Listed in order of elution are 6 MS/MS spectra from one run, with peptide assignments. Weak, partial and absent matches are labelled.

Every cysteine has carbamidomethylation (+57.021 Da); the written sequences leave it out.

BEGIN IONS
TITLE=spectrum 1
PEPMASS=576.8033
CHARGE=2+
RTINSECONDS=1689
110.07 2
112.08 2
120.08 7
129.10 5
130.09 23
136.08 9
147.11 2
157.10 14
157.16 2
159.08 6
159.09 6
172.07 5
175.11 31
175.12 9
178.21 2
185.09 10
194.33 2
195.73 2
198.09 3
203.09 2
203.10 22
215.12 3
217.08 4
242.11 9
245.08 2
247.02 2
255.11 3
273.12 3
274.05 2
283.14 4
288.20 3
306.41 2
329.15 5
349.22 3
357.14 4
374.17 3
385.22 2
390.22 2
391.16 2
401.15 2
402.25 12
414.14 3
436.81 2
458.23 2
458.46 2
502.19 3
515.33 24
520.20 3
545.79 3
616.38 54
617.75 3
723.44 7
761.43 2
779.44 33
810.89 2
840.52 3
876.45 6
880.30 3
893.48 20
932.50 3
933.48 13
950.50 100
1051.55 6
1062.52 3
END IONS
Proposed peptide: TTGNYTINLR, probability 99%
Formula: C49H81N15O17 | Matched intensity: 74% | Protein: Carbohydrate binding module family 6 protein (Fjoh_3324, A5FEN6) | Protein's organism: Flavobacterium johnsoniae | Neutral mass: 1151.592 Da | Order not fixed by the main ion series: none
Marked peaks:
136.08 immonium Y
159.08 TG internal
172.07 GN internal
175.11 a2
175.12 y1
185.09 b2-H2O
203.10 b2
242.11 b3-H2O
255.11 TGN-H2O internal
273.12 TGN internal
288.20 y2
357.14 b4-NH3
374.17 b4
385.22 y3-NH3
390.22 y6²⁺
402.25 y3
515.33 y4
520.20 b5-NH3
616.38 y5
761.43 y6-H2O
779.44 y6
876.45 y7-NH3
893.48 y7
932.50 y8-H2O
933.48 y8-NH3
950.50 y8
1051.55 y9

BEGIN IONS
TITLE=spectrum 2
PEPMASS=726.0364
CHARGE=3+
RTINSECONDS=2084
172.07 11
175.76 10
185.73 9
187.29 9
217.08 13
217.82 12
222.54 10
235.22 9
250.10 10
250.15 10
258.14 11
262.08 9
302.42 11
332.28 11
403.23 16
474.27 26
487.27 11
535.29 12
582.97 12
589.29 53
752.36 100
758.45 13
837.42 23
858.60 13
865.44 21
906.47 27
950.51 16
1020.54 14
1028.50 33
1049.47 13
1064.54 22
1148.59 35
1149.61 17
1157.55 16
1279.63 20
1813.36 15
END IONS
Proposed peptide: KITFGTGNSIEYIYN[Deamidated]AAGQK, probability 90%
Formula: C98H150N24O32 | Matched intensity: 52% | Neutral mass: 2175.087 Da | Order not fixed by the main ion series: K1-S9, A17-K20
Marked peaks:
172.07 GN internal
258.14 y2-NH3
403.23 y4
474.27 y5
589.29 y6
752.36 y7
865.44 y8
906.47 b9
1028.50 y9
1148.59 b11
1157.55 y10

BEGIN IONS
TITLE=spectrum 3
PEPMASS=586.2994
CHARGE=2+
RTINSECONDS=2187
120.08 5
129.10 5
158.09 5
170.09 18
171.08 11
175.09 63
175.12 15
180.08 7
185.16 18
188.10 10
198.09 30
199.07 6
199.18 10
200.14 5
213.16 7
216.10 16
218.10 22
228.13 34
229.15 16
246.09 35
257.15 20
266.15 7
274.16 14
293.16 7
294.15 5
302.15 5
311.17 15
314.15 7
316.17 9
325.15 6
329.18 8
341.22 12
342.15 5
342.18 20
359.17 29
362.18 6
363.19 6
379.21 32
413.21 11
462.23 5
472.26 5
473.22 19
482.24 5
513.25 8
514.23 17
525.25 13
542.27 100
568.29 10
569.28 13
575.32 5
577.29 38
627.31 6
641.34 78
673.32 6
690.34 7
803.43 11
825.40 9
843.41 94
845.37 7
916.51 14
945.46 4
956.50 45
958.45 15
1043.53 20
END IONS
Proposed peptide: QSIW[Oxidation]VYGFR, probability 90%
Formula: C56H78N14O14 | Matched intensity: 53% | Protein: Carbohydrate binding module family 6 protein (Fjoh_3324, A5FEN6) | Protein's organism: Flavobacterium johnsoniae | Neutral mass: 1170.584 Da | Order not fixed by the main ion series: G7-F8
Marked peaks:
120.08 immonium F
158.09 y1-NH3
175.12 y1
188.10 a2
198.09 b2-H2O
199.07 b2-NH3
216.10 b2
274.16 W[Oxidation]V-CO internal
302.15 W[Oxidation]V internal
311.17 b3-H2O
316.17 IW[Oxidation] internal
329.18 b3
362.18 y3-NH3
379.21 y3
513.25 b4-H2O
514.23 b4-NH3
525.25 y4-NH3
542.27 y4
577.29 precursor-H2O²⁺
641.34 y5
843.41 y6
956.50 y7
1043.53 y8

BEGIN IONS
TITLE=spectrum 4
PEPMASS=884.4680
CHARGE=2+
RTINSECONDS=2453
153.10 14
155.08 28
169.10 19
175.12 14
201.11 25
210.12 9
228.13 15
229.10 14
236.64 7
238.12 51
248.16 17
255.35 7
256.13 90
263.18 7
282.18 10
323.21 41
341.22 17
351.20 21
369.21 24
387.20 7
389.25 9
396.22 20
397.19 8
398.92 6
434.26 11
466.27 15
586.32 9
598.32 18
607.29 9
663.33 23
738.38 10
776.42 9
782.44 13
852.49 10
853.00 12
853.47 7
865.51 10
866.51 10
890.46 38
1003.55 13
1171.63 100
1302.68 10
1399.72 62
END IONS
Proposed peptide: [Delta:H(2)C(2)]-AGTLPMPAININDSVTK, probability 90%
Matched intensity: 75% | Protein: Adenosylhomocysteinase (ahcY, A5FJK3) | Protein's organism: Flavobacterium johnsoniae | Neutral mass: 1766.921 Da | Order not fixed by the main ion series: A1-G2, P7-A8, N12-D13, S14-V15, T16-K17
Marked peaks:
155.08 b2
169.10 PA internal
201.11 PM-CO internal
228.13 a3
229.10 PM internal
238.12 b3-H2O
248.16 y2
256.13 b3
282.18 PAI internal
341.22 a4
351.20 b4-H2O
369.21 b4
396.22 PAIN internal
397.19 PMPA internal
434.26 y4
466.27 b5
586.32 y11²⁺
663.33 y6
776.42 y7
890.46 y8
1003.55 y9
1171.63 y11
1302.68 y12
1399.72 y13

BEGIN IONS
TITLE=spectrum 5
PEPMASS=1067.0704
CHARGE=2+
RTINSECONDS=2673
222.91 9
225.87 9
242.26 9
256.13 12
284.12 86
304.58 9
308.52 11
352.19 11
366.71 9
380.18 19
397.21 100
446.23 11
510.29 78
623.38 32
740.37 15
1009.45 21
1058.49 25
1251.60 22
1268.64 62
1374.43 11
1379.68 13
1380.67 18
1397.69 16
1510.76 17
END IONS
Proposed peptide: [Delta:H(2)C(2)]-QEILLLEPIGGGFHNGGDLK, probability 40%
Neutral mass: 2132.126 Da
Marked peaks:
256.13 a2
284.12 b2
380.18 b3-NH3
397.21 b3
510.29 b4
623.38 b5
740.37 y7
1058.49 y11
1251.60 y13-NH3
1268.64 y13
1379.68 y14-H2O
1380.67 y14-H2O 13C
1397.69 y14
1510.76 y15

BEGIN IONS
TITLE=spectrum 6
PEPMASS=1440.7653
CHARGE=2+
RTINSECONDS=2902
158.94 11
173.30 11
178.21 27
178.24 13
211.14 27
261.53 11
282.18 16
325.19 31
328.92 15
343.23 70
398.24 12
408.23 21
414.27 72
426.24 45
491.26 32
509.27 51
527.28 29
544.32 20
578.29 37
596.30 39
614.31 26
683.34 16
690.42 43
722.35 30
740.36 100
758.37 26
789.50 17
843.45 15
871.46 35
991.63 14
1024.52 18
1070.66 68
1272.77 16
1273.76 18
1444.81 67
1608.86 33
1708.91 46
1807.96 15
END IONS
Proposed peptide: [Delta:H(2)C(2)]-LANTTSSGISTITYGDTTPALVYIAPVK, probability 90%
Matched intensity: 76% | Protein: Hypothetical lipoprotein (Fjoh_0405, A5FMX3) | Protein's organism: Flavobacterium johnsoniae | Neutral mass: 2879.516 Da | Order not fixed by the main ion series: L1-A2, S7-G8, S10-I12, T13-Y14, G15-D16, P19-L21, Y23-I24, P26-K28
Marked peaks:
211.14 b2
282.18 PAL internal
325.19 b3
343.23 y3
398.24 a4
408.23 b4-H2O
414.27 y4
426.24 b4
509.27 b5-H2O
527.28 b5
544.32 PALVY internal
596.30 b6-H2O
614.31 b6
683.34 b7-H2O
690.42 y6
740.36 b8-H2O
758.37 b8
789.50 y7
843.45 a9
871.46 b9
1070.66 y10
1272.77 y12
1444.81 y14
1708.91 y16

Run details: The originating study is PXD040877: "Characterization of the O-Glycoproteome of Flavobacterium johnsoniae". In terms of species, the sample is from Flavobacterium johnsoniae UW101. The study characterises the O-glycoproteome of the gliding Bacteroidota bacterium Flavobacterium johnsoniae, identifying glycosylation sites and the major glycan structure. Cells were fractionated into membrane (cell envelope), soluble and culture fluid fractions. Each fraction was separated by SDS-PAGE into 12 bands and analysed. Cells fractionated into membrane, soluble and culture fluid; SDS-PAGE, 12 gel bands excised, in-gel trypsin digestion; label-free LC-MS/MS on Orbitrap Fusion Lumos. Sample conditions: strain: UW101; extract: SDS-PAGE gel bands, trypsin digest. The enzyme used for digestion was trypsin. Recorded on Orbitrap Fusion Lumos.